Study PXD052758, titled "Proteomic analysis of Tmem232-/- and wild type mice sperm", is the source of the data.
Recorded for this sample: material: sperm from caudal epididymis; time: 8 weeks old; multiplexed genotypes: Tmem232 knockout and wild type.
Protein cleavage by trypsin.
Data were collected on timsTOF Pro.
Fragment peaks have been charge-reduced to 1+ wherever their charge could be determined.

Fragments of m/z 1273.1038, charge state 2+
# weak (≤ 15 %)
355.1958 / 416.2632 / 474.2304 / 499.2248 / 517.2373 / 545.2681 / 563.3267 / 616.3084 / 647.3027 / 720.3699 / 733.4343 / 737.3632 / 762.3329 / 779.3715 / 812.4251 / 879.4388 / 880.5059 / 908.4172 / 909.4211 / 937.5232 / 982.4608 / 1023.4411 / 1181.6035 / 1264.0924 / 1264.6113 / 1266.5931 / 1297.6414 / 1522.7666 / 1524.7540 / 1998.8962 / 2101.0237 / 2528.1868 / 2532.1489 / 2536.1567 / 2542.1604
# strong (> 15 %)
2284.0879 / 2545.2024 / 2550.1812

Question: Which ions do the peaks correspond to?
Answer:
- y3 +QIR, 416.2632
- y4 +F, 563.3267
- y6 +GL, 733.4343
- y7 +F, 880.5059
- y8 +G, 937.5232
- y12, 1297.6414
- y14 +PQ, 1522.7666
- y21, 2284.0879
- b5, 517.2373
- b6 +V, 616.3084
- b7 +Y, 779.3715
- b8 +E, 908.4172
- b9 +D, 1023.4411
- b5-H2O, 499.2248
- prec-H2O++, 1264.0924
- prec, 2545.2024
- int(PSAV), 355.1958
- int(PSAVYE), 647.3027

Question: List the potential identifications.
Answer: FNPSAVYEDPQDGSTGFGLFQIR (confident)

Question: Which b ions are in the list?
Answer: b5, b6, b7, b8 and b9.

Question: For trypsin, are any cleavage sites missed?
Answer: No missed sites.